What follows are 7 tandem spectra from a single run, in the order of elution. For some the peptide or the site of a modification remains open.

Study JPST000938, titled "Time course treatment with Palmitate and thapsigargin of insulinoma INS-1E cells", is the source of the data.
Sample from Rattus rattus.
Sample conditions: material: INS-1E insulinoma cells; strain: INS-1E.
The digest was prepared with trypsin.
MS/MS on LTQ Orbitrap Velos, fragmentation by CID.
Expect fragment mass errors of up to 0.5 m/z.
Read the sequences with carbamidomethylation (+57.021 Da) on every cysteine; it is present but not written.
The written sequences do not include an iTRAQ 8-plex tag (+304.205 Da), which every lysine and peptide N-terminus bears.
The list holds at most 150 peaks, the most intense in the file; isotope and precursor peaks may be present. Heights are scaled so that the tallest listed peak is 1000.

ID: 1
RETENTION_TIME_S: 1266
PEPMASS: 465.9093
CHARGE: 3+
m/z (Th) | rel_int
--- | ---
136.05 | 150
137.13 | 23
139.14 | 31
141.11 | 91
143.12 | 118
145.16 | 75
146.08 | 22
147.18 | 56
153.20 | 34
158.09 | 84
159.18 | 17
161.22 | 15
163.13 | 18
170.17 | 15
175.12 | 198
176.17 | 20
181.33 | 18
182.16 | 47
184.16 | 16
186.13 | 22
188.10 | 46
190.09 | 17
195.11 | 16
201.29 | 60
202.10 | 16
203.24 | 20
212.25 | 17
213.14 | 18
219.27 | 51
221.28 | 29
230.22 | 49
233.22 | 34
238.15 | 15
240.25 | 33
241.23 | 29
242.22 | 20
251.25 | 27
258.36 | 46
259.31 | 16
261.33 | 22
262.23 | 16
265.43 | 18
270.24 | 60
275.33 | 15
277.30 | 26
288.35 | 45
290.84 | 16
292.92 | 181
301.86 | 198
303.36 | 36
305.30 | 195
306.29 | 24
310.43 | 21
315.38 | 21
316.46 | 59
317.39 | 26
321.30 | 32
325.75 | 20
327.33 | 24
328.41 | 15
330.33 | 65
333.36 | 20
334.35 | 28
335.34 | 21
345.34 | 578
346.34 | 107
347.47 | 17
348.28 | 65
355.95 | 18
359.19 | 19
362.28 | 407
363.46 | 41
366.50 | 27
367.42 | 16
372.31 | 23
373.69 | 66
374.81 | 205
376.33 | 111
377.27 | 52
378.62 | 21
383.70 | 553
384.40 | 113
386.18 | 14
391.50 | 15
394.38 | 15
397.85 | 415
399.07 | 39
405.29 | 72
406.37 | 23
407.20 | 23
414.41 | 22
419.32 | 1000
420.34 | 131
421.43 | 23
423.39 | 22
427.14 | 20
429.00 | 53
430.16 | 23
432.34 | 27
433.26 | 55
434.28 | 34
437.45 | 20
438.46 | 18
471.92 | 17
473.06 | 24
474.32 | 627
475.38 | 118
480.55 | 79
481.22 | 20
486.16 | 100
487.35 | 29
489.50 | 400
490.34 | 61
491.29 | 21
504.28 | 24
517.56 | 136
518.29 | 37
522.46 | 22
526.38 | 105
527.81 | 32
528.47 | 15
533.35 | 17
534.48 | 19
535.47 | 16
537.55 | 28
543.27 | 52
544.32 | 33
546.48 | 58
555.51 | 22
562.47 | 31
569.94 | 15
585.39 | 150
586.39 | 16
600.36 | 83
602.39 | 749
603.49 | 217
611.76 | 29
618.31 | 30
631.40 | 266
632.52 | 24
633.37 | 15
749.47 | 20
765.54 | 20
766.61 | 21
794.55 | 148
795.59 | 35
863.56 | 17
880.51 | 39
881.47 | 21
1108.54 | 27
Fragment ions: 136.05 (immonium Y), 158.09 (y1-NH3), 175.12 (y1), 270.24 (y2-H2O), 288.35 (y2), 292.92 (y5-H2O^2), 301.86 (y5^2), 345.34 (y3), 362.28 (b1), 363.46 (b1 M+1), 397.85 (b5^2), 419.32 (b2), 420.34 (b2 M+1), 474.32 (y4), 475.38 (y4 M+1), 489.50 (y8^2), 517.56 (b7-H2O^2 or y9^2), 526.38 (b7^2), 585.39 (y5-NH3), 586.39 (y5-NH3 M+1), 602.39 (y5), 603.49 (y5 M+1), 631.40 (b4), 632.52 (b4 M+1), 765.54 (y6), 794.55 (b5), 795.59 (b5 M+1), 880.51 (y7), 881.47 (y7 M+1), 1108.54 (b8)
Leading candidate: GGPN[Deamidated]YQEGLR
Confidence: almost certain

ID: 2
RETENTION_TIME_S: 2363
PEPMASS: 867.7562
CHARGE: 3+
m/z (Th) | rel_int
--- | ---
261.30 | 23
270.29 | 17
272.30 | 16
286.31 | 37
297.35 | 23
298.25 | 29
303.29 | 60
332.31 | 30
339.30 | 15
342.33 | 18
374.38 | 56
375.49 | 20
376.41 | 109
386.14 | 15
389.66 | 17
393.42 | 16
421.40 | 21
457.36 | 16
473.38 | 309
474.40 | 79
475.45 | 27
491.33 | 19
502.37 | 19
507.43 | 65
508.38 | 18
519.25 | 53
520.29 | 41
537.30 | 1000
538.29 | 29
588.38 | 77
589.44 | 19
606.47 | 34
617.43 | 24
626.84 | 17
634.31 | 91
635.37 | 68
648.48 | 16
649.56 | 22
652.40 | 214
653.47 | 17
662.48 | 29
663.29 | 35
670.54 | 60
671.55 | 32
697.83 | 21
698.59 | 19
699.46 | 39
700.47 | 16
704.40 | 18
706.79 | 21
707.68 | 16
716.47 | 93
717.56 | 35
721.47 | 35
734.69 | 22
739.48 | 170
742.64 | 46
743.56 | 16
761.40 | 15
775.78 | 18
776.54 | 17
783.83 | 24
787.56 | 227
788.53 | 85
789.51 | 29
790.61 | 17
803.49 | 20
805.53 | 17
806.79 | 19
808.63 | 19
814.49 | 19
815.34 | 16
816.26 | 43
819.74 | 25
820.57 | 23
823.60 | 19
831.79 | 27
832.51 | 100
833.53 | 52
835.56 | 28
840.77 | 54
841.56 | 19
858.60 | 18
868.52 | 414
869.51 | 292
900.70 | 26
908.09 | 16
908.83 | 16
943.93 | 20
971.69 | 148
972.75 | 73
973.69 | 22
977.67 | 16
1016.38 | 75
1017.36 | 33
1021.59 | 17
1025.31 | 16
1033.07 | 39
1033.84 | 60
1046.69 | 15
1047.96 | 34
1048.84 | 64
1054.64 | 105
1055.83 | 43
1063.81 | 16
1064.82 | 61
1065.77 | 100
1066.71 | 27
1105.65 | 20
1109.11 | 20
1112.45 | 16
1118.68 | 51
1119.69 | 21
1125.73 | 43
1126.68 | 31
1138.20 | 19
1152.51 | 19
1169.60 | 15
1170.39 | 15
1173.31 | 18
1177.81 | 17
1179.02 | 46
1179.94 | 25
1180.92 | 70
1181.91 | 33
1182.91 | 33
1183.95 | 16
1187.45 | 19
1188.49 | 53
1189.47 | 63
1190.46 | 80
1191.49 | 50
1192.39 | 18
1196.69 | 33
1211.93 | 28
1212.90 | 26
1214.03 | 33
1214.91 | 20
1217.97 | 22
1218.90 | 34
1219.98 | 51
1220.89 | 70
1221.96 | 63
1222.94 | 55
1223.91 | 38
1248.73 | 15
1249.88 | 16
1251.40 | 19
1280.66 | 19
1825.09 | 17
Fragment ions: -
Leading candidate: none found

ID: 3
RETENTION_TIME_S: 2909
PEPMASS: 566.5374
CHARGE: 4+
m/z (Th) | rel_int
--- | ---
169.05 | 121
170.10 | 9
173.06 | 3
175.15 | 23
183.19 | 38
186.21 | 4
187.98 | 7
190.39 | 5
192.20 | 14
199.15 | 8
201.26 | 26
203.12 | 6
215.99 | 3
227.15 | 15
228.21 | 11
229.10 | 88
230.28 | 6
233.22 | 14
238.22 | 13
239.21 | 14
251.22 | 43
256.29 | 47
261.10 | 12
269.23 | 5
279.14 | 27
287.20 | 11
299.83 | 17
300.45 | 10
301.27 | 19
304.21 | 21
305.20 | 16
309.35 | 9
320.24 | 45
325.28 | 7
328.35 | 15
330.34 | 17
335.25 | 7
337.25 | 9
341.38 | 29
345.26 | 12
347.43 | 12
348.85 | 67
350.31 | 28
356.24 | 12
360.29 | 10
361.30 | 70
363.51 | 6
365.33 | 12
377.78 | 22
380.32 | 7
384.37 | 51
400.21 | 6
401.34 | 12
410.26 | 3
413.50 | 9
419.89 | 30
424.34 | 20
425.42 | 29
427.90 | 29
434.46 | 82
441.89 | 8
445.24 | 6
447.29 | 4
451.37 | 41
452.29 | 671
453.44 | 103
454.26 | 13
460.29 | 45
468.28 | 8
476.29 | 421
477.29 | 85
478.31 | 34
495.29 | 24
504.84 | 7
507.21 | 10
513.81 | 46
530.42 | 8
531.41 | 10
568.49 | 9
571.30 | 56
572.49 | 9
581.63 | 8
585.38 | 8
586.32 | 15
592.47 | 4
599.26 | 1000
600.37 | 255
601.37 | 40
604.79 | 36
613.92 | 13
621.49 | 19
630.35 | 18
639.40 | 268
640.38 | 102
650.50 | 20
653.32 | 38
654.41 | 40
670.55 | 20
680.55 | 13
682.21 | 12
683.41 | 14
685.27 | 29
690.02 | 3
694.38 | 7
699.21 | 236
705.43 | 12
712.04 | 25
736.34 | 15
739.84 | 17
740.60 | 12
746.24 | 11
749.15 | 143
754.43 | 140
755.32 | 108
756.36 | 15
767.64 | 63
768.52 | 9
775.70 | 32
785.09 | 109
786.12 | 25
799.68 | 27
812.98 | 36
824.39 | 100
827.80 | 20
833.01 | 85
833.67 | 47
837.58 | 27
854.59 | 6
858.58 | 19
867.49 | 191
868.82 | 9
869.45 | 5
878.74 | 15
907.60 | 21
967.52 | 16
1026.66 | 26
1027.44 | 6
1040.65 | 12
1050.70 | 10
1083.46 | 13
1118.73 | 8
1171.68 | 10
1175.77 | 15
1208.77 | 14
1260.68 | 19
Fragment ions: 175.15 (y1), 304.21 (y2), 320.24 (y5^2), 361.30 (y3), 377.78 (y6^2), 424.34 (a1), 434.46 (y7^2), 452.29 (b1), 453.44 (b1 M+1), 476.29 (y4), 477.29 (y4 M+1), 599.26 (b8^2), 639.40 (y5), 640.38 (y5 M+1), 699.21 (b10^2), 749.15 (y13^2), 754.43 (y6), 767.64 (b4), 768.52 (b4 M+1), 812.98 (b12^2), 833.01 (y15^2), 867.49 (y7), 907.60 (b6-H2O)
Leading candidate: FFPASADRTVIDYN[Deamidated]GER
Confidence: highly likely

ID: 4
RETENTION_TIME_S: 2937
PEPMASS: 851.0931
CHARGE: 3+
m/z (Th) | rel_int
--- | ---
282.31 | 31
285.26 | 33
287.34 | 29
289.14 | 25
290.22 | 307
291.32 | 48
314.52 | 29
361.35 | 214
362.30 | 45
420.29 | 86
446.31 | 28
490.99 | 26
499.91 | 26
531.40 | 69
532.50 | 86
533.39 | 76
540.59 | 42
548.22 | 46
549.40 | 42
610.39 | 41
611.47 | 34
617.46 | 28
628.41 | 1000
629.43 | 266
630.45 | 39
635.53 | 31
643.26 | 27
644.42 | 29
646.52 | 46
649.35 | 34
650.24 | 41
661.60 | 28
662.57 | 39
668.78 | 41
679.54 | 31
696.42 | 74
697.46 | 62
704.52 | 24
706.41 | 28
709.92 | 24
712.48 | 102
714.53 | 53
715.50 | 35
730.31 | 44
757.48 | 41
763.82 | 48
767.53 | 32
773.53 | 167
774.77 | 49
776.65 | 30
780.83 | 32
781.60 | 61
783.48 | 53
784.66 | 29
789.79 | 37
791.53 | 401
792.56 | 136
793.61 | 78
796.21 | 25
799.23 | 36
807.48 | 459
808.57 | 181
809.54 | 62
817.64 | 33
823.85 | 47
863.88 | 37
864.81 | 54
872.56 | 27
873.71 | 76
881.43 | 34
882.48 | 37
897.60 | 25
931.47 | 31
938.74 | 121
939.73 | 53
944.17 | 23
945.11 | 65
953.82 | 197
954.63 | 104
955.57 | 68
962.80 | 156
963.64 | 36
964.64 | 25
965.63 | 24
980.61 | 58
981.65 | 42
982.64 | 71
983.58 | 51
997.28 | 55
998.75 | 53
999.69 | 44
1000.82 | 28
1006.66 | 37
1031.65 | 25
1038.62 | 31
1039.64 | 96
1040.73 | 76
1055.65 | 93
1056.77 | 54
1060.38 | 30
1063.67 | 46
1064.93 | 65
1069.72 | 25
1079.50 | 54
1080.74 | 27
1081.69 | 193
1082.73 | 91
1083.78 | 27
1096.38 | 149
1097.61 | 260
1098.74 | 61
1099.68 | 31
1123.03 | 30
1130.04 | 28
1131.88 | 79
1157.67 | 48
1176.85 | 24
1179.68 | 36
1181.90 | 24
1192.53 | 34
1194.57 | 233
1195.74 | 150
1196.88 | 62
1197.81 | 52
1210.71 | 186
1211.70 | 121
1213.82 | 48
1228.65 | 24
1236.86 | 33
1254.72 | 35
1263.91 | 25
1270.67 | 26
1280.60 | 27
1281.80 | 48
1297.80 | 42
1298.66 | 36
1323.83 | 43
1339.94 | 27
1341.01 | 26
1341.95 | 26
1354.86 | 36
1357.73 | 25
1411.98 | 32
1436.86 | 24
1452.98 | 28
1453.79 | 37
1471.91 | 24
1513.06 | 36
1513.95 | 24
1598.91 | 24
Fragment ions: 290.22 (y2), 361.35 (y3), 362.30 (y3 M+1), 420.29 (b1), 531.40 (y5), 610.39 (y6-H2O), 628.41 (y6), 629.43 (y6 M+1), 696.42 (b3), 767.53 (b4), 773.53 (y7-H2O), 791.53 (y7), 792.56 (y7 M+1), 953.82 (b15-H2O^2), 962.80 (b15^2), 982.64 (b6), 983.58 (b6 M+1), 1039.64 (b17^2), 1055.65 (y9), 1056.77 (y9 M+1), 1063.67 (b7-H2O), 1081.69 (b7), 1082.73 (b7 M+1), 1096.38 (b18^2), 1270.67 (y12), 1281.80 (b9), 1357.73 (y13)
Leading candidate: DLYANTVLSGGTTM[Dioxidation]YPGIADR
Confidence: highly likely

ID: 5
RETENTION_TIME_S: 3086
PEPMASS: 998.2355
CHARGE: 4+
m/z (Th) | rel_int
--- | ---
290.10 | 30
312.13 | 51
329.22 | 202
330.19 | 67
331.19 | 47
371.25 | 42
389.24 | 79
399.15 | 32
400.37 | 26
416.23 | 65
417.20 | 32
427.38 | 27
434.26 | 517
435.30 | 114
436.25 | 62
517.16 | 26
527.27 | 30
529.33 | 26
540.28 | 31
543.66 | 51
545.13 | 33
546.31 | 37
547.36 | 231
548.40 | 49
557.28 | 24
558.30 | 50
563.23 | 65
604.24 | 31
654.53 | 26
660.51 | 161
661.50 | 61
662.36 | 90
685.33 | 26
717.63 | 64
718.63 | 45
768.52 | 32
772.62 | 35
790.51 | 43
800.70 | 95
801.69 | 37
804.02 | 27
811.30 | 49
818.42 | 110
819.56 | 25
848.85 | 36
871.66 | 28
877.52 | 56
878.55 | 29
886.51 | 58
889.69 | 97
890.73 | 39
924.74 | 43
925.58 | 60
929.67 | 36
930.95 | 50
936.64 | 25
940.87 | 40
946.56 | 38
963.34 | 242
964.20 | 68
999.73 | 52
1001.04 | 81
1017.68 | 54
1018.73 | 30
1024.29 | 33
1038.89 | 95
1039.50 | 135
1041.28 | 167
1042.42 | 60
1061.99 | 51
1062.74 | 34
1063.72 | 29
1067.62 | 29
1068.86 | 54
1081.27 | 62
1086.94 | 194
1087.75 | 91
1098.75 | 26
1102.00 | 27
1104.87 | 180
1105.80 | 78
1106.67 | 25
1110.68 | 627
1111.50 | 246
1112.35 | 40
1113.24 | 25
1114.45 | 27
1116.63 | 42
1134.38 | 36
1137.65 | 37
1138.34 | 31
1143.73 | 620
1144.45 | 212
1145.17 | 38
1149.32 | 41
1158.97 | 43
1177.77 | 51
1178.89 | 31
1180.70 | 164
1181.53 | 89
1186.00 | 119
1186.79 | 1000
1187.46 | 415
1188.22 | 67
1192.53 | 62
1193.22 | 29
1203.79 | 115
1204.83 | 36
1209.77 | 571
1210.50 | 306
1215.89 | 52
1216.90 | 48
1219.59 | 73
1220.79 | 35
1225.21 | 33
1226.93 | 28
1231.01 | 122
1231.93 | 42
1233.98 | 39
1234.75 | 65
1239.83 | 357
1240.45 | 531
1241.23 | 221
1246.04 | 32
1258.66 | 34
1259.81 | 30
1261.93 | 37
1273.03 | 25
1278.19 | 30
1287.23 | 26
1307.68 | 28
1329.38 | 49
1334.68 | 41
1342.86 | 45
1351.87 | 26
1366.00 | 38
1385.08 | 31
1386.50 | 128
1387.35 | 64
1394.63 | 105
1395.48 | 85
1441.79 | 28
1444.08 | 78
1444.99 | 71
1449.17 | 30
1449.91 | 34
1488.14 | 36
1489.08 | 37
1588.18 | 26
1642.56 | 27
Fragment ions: 434.26 (y4), 435.30 (y4 M+1), 547.36 (b2), 548.40 (b2 M+1), 563.23 (y5), 660.51 (b3), 661.50 (b3 M+1), 662.36 (y6), 717.63 (b4), 800.70 (b5-H2O), 801.69 (b5-H2O M+1), 818.42 (b5), 819.56 (b5 M+1), 877.52 (y9), 878.55 (y9 M+1), 889.69 (b6), 890.73 (b6 M+1), 1017.68 (b7), 1018.73 (b7 M+1), 1038.89 (b26^3), 1041.28 (b17^2), 1086.94 (b28^3 or b8), 1110.68 (b29^3), 1143.73 (b30^3), 1219.59 (y12), 1220.79 (y12 M+1), 1239.83 (b32^3), 1334.68 (y13), 1386.50 (b23^2)
Leading candidate: EILGTAQS[Dehydrated]VGCNVDGRHPHDIIDDINSGAVECPAS
Confidence: about even
Lower-ranked matches: EILGTAQSVGCNVD[Dehydrated]GRHPHDIIDDINSGAVECPAS (less likely); EILGTAQSVGCNVDGRHPHD[Dehydrated]IIDDINSGAVECPAS (less likely); EILGT[Dehydrated]AQSVGCNVDGRHPHDIIDDINSGAVECPAS (less likely)

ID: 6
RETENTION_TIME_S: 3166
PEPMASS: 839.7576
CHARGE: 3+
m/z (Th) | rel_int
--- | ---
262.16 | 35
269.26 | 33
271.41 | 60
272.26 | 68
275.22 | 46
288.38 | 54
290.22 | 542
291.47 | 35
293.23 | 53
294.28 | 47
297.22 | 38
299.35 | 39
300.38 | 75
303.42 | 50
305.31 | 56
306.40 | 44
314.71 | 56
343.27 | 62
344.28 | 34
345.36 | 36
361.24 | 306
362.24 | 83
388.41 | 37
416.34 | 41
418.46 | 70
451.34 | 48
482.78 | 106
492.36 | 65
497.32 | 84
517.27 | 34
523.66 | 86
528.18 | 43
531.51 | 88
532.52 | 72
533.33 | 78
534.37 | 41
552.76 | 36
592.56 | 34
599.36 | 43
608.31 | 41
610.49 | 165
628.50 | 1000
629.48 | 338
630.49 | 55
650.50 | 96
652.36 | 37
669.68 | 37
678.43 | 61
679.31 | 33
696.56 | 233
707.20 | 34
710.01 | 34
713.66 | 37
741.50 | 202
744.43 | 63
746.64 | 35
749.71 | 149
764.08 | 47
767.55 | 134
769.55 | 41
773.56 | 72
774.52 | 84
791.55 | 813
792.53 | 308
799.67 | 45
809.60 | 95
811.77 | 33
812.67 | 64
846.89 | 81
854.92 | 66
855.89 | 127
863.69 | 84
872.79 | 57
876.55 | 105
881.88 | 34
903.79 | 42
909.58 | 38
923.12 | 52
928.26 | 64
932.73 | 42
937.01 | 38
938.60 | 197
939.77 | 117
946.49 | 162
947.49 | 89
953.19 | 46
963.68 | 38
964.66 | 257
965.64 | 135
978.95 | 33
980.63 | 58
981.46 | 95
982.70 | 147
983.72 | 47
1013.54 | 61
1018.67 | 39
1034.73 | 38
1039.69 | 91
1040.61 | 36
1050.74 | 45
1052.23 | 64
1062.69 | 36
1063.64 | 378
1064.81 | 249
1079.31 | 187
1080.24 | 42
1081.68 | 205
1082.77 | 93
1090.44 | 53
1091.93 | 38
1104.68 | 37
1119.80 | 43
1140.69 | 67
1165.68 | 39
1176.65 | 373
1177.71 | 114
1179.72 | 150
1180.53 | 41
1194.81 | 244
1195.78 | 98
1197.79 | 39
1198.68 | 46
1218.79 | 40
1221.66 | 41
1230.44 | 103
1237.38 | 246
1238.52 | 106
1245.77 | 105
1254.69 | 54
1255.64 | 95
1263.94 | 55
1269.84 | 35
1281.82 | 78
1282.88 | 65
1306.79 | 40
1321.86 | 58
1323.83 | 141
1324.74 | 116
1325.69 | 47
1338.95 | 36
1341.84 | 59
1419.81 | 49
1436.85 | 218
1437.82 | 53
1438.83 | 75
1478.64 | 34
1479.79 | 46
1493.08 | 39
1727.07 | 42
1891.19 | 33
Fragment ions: -
Leading candidate: not identified

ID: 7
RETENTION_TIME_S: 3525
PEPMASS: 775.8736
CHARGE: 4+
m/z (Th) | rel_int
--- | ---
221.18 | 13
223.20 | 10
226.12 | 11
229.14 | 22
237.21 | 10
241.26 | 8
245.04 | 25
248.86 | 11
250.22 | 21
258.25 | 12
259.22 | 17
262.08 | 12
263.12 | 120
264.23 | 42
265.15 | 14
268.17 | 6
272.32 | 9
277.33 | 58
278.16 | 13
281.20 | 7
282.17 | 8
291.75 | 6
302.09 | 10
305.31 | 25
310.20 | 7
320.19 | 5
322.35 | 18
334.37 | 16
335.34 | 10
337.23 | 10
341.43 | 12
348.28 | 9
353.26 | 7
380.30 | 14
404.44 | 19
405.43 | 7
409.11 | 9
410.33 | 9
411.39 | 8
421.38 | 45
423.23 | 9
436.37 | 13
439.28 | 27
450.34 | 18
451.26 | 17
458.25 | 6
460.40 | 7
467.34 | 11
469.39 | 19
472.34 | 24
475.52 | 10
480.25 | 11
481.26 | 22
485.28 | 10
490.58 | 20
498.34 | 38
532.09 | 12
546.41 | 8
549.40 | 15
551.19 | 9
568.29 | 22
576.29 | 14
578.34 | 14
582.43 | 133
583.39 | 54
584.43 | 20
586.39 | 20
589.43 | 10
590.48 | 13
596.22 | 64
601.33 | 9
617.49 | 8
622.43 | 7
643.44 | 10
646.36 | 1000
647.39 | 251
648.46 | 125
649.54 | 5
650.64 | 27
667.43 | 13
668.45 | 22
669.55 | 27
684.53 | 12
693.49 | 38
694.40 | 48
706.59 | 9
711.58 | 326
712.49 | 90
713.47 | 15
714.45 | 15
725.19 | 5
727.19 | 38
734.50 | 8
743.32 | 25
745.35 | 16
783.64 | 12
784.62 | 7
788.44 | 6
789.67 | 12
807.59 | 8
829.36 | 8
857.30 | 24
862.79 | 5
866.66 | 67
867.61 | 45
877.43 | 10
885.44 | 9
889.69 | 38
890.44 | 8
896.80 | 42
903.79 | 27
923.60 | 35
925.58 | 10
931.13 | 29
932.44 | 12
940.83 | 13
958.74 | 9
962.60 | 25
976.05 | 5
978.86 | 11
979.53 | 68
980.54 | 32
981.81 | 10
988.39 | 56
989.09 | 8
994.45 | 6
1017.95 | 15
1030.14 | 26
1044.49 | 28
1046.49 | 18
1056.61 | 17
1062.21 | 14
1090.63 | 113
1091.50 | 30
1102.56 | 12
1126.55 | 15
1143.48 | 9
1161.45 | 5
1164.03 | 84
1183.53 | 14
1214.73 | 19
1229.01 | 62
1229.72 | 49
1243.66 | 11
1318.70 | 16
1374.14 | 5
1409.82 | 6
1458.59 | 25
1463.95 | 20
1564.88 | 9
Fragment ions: 421.38 (y3), 646.36 (y5), 647.39 (y5 M+1), 668.45 (b3), 866.66 (b5), 867.61 (b5 M+1), 1164.03 (b17^2)
Leading candidate: VTYVVLDEADRM[Dioxidation]FDMGFEPQVM[Oxidation]R
Confidence: about even
Lower-ranked matches: VTYVVLDEADRMFDM[Dioxidation]GFEPQVM[Oxidation]R (about even)